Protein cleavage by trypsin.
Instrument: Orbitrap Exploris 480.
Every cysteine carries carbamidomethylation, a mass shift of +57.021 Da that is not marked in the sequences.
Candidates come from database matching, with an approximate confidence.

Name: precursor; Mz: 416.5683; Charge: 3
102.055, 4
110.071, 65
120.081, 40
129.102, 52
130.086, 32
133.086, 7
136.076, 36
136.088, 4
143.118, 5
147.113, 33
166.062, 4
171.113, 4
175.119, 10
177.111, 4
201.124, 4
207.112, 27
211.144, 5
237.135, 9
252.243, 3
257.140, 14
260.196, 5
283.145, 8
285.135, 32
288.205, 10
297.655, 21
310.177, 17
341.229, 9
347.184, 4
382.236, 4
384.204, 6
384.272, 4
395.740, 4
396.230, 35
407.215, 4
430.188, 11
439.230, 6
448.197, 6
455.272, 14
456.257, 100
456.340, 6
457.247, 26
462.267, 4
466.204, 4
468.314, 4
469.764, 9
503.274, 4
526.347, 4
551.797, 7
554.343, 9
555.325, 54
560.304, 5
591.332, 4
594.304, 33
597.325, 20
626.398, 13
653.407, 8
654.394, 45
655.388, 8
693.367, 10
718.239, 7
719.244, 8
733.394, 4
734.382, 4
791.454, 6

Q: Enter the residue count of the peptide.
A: Number of residues: 10.

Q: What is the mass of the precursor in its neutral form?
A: (m/z − 1.00728) × 3 = 1246.683 Da.

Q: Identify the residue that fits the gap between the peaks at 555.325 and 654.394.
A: The peaks are 99.069 apart, matching valine (V) with residue mass 99.068.

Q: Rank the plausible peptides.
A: RIAN(deam)VVHFYK, probability 0.98

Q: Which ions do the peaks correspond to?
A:
  110.071 immonium H
  120.081 immonium F
  129.102 y1-H2O
  130.086 y1-NH3
  136.076 immonium Y
  147.113 y1
  237.135 int. VH
  257.140 int. HF-CO
  285.135 int. HF
  297.655 y4^2
  310.177 y2
  341.229 b3
  384.204 int. VHF
  396.230 b7^2
  439.230 b4-NH3
  448.197 int. HFY
  456.257 b4
  457.247 y3
  469.764 b8^2
  555.325 b5
  594.304 y4
  626.398 a6
  654.394 b6
  693.367 y5
  791.454 b7

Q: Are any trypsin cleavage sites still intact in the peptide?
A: Missed cleavages: 1; C-terminal to R1.

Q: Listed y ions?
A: y1, y2, y3, y4 and y5.